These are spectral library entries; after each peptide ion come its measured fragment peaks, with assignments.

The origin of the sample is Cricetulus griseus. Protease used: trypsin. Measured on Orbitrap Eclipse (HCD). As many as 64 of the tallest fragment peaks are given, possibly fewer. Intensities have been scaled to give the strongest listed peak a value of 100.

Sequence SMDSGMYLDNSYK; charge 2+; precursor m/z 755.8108
peak 155.081 / 3
peak 173.128 / 16
peak 175.072 / 4 internal-DS-CO
peak 175.119 / 6
peak 191.084 / 100 a(2)
peak 201.123 / 8
peak 203.066 / 7 internal-DS
peak 216.098 / 8
peak 219.079 / 37 b(2)
peak 242.077 / 8 internal-DSG-H2O
peak 244.092 / 5
peak 247.075 / 6 internal-MD
peak 260.088 / 5 internal-DSG
peak 276.101 / 5 internal-SGM
peak 310.176 / 9 y(2)
peak 315.128 / 3
peak 316.093 / 3 b(3)-H2O
peak 334.106 / 32 b(3)
peak 343.161 / 4 internal-LDN
peak 391.128 / 7 internal-MDSG
peak 397.207 / 10 y(3)
peak 403.131 / 5 b(4)-H2O
peak 421.142 / 7 b(4)
peak 459.157 / 4
peak 460.150 / 10 b(5)-H2O
peak 478.158 / 6 b(5)
peak 494.224 / 4 y(4)-NH3
peak 498.164 / 4
peak 511.252 / 20 y(4)
peak 515.192 / 6
peak 516.177 / 3
peak 533.202 / 9
peak 543.269 / 3
peak 608.263 / 4 y(5)-H2O
peak 609.221 / 4
peak 621.316 / 5
peak 626.276 / 35 y(5)
peak 627.288 / 7
peak 667.278 / 3
peak 728.357 / 3
peak 738.312 / 5
peak 739.361 / 43 y(6)
peak 746.358 / 5
peak 746.850 / 3
peak 768.385 / 16
peak 778.330 / 3
peak 781.306 / 3
peak 867.451 / 7
peak 884.425 / 3
peak 902.423 / 82 y(7)
peak 917.493 / 3
peak 948.430 / 3
peak 968.501 / 13
peak 1033.462 / 27 y(8)
peak 1090.485 / 39 y(9)
peak 1148.546 / 3
peak 1159.506 / 3 y(10)-H2O
peak 1177.516 / 39 y(10)
peak 1181.587 / 3
peak 1274.554 / 11
peak 1275.522 / 10 y(11)-NH3
peak 1292.542 / 75 y(11)
peak 1295.612 / 3
peak 1310.655 / 6
Estimated confidence: 99%

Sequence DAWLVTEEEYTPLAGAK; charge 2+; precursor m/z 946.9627
peak 156.414 / 2
peak 159.076 / 2 a(2)
peak 159.091 / 75 immonium W
peak 174.159 / 3
peak 185.165 / 3 internal-LV-CO
peak 187.087 / 10
peak 213.159 / 3 internal-LV
peak 258.123 / 5 internal-AW
peak 259.095 / 2
peak 272.176 / 5 internal-WL-CO
peak 275.170 / 11 y(3)
peak 282.183 / 2 internal-PLA
peak 300.169 / 8 internal-WL
peak 328.129 / 4
peak 328.187 / 2
peak 345.151 / 2 a(3)
peak 346.207 / 8 y(4)
peak 355.139 / 3 b(3)-H2O
peak 369.175 / 3
peak 373.087 / 3
peak 373.149 / 100 b(3)
peak 375.204 / 3
peak 376.202 / 2
peak 399.231 / 5
peak 427.197 / 4
peak 458.242 / 3 a(4)
peak 472.218 / 2
peak 486.233 / 50 b(4)
peak 540.285 / 3
peak 556.233 / 3
peak 556.343 / 62 y(6)
peak 585.309 / 18
peak 586.304 / 5
peak 587.285 / 2
peak 615.269 / 2
peak 657.390 / 25 y(7)
peak 668.341 / 3 b(6)-H2O
peak 686.349 / 7 b(6)
peak 698.311 / 5
peak 702.333 / 2
peak 735.281 / 3
peak 753.296 / 3
peak 797.391 / 4
peak 820.455 / 20 y(8)
peak 914.957 / 3
peak 937.954 / 5 prec-H2O²⁺
peak 938.443 / 4 prec-NH3²⁺
peak 949.494 / 19 y(9)
peak 951.513 / 2
peak 1060.525 / 3 y(10)-H2O
peak 1061.551 / 3
peak 1073.483 / 3 b(9)
peak 1078.538 / 28 y(10)
peak 1189.553 / 4
peak 1207.580 / 23 y(11)
peak 1264.597 / 2
peak 1290.616 / 6 y(12)-H2O
peak 1308.628 / 82 y(12)
peak 1309.029 / 3
peak 1389.695 / 4 y(13)-H2O
peak 1390.696 / 4 y(13)-H2O iso1
peak 1407.697 / 40 y(13)
peak 1520.775 / 11 y(14)
peak 1522.806 / 3
Estimated confidence: 99%